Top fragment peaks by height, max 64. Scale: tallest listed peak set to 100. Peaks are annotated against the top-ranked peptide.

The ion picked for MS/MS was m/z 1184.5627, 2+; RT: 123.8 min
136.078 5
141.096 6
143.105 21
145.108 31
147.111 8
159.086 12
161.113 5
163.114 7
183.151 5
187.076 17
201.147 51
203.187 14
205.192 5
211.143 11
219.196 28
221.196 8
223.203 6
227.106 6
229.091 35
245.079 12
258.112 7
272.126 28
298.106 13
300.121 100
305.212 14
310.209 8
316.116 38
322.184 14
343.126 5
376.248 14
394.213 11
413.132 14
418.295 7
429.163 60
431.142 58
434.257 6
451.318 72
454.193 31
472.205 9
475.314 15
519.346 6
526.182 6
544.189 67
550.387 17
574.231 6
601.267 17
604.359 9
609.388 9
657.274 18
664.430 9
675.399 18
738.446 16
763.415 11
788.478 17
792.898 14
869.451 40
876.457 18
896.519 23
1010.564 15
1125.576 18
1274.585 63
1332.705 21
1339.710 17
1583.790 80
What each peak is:
* 183.151 = int(PL-CO)
* 211.143 = int(PL)
* 245.079 = int(ED)
* 272.126 = a3
* 298.106 = int(DAE-H2O)
* 300.121 = b3
* 305.212 = cleaved tag
* 316.116 = int(DAE)
* 429.163 = b4
* 431.142 = int(DAED)
* 451.318 = y1
* 526.182 = b5-H2O
* 544.189 = b5
* 550.387 = y2
* 657.274 = b6
* 738.446 = y4
* 896.519 = y6
* 1010.564 = y7
* 1274.585 = y9
* 1583.790 = y12
Call: (+42.01)-ADAEDIQPLVC(+45.99)DNGTGMVK(+304.21)
Posterior probability: 99%
Mods: acetylation on the N-terminus, methylthio (MMTS) blocking on C11 and an iTRAQ 8-plex tag on K19
Chemical formula: C91[13C]7H162N25[15N]O35S3
Calculated mass: 2367.1063 Da
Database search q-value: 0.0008
Order taken from the database: A1-A3, P8-V10, C11-D12, G14-T15, G16-M17

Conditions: Organisms in this study: Lupinus albus and Lupinus mutabilis. Experimental condition: material: embryonic axes; time: 96 h in vitro culture; medium: Heller medium. Digest: trypsin. The spectra were recorded on Q Exactive.